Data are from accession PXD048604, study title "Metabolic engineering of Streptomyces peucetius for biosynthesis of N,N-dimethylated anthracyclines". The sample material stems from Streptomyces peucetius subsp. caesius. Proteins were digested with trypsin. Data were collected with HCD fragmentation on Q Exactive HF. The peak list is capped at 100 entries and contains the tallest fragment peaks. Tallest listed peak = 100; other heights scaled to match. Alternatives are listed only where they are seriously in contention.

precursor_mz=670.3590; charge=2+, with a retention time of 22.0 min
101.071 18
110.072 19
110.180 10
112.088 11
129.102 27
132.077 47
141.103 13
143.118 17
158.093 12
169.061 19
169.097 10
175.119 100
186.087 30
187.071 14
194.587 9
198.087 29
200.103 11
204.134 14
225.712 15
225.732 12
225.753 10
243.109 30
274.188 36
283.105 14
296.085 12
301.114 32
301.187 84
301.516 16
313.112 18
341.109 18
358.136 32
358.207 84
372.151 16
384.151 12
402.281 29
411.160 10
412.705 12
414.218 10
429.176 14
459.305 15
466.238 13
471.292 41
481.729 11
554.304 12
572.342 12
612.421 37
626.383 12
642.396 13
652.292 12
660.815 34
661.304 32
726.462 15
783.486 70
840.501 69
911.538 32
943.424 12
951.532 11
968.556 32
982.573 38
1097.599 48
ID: [+57.0215]-GQDAQGNPIKVR
Conf.: 0.70
Ion assignments:
101.071  Q immonium
112.088  R-NH3 immonium
158.093  y1-NH3
175.119  y1
243.109  b2
274.188  y2
341.109  b3-NH3
358.136  b3
372.151  internal DAQG
402.281  y3
411.160  b4-H2O
429.176  b4
612.421  y5
726.462  y6
783.486  y7
911.538  y8
982.573  y9
1097.599  y10